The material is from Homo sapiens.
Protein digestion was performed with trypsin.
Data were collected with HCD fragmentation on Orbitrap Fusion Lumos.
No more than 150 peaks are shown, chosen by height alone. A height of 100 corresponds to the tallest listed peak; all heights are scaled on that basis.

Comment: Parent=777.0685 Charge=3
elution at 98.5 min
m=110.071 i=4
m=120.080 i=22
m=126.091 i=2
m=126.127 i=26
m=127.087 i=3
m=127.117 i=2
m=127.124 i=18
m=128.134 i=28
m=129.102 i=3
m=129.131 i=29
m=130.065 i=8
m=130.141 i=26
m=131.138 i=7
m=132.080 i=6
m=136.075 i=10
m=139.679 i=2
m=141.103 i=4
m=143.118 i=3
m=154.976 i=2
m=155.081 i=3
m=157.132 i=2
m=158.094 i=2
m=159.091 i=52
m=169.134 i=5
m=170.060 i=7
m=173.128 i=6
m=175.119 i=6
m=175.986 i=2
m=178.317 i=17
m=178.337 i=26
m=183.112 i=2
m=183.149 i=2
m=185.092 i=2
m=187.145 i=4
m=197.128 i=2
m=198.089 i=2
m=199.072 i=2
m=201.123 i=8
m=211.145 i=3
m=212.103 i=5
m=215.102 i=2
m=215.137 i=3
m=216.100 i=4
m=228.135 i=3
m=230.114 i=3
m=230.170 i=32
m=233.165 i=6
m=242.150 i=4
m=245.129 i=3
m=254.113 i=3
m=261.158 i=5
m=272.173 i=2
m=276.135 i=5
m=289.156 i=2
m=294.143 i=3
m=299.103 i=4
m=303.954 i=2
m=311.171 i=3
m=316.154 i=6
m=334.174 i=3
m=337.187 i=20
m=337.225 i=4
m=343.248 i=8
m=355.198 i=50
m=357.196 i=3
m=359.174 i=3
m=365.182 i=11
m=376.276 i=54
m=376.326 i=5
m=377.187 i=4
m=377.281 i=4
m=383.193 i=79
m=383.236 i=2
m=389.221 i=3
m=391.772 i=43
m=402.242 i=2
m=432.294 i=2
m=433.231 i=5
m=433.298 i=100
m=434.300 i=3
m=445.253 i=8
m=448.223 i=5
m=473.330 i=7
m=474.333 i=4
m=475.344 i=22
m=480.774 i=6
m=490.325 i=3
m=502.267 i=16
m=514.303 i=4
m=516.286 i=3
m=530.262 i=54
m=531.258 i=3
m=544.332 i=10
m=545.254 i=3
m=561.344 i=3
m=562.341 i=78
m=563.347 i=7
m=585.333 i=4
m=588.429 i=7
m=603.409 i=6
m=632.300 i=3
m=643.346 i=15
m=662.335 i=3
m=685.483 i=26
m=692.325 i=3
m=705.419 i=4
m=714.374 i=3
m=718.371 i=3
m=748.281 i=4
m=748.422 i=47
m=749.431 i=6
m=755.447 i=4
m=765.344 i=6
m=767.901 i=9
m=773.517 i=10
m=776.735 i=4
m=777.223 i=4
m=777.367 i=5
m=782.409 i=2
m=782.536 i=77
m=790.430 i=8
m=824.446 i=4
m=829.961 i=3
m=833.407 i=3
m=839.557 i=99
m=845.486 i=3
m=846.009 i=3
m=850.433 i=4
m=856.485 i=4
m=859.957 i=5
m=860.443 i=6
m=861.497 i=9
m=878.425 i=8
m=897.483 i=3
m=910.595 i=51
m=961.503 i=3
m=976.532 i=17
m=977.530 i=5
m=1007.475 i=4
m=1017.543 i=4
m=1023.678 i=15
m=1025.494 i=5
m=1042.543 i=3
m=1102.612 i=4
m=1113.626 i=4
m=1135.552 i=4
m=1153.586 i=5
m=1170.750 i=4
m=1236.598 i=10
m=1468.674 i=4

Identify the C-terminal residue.
Residue: lysine (K).

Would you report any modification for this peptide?
Yes, the peptide is modified: a TMT 6/10/11-plex tag on K18.

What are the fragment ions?
120.080: immonium F, 126.127: reporter ion, 127.124: reporter ion, 128.134: reporter ion, 129.131: reporter ion, 130.141: reporter ion, 131.138: reporter ion, 136.075: immonium Y, 159.091: immonium W, 230.170: whole tag, 316.154: int TVD, 334.174: b3, 376.276: y1, 377.281: y1 isotope, 389.221: int IFQ, 433.298: y2, 434.300: y2 isotope, 448.223: b4, 531.258: b5-H2O, 544.332: y3-H2O, 562.341: y3, 563.347: y3 isotope, 632.300: b6-H2O, 748.422: y4, 749.431: y4 isotope, 765.344: b7, 850.433: a8, 861.497: y5, 878.425: b8, 976.532: y6, 977.530: y6 isotope, 1007.475: b9-H2O, 1025.494: b9, 1135.552: b10-H2O, 1236.598: b11-H2O

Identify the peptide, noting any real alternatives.
  YGINTTDIFQTVDLWEGK[+229.1629]	very strong